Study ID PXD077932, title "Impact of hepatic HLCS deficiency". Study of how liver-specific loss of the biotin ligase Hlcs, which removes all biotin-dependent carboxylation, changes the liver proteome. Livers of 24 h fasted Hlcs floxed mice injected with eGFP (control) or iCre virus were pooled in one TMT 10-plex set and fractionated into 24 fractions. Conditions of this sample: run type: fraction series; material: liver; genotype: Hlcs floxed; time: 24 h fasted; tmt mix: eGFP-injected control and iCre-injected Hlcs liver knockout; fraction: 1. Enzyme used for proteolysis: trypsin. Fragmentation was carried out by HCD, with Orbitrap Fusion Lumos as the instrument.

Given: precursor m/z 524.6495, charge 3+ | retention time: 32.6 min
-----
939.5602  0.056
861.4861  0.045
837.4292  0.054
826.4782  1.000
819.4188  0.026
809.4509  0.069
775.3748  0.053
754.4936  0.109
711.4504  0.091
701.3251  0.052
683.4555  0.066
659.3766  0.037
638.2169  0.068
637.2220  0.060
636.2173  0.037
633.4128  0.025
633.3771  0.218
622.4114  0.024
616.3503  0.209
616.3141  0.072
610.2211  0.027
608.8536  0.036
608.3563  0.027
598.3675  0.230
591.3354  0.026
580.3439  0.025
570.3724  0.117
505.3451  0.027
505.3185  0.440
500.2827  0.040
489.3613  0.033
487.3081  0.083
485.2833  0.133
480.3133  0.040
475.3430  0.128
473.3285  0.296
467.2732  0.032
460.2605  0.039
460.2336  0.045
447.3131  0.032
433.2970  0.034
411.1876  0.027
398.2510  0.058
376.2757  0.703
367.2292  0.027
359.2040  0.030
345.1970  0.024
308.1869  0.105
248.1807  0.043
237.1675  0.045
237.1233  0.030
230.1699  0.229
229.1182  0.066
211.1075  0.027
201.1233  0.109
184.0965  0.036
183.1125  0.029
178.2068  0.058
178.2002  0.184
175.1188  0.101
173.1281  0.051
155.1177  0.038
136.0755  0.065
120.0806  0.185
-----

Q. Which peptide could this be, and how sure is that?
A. RIQSLLDIQEK[TMT6plex]
Certainty: 99%

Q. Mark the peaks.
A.
173.1281 → int(SL-28)
183.1125 → int(SL-18)
201.1233 → int(SL)
229.1182 → int(LD)
230.1699 → tag ion
308.1869 → y3-18^2
376.2757 → y1
398.2510 → b3
467.2732 → b4-18
485.2833 → b4
487.3081 → y2-18
505.3185 → y2
570.3724 → a5
598.3675 → b5
616.3503 → y3-17
633.3771 → y3
683.4555 → a6
711.4504 → b6
809.4509 → b7-17
826.4782 → b7
861.4861 → y5
939.5602 → b8

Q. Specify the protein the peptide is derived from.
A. Ubiquitin carboxyl-terminal hydrolase 7 (Usp7, Q6A4J8), residues 1024 to 1034.

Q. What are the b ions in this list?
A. b3, b4, b5, b6, b7 and b8.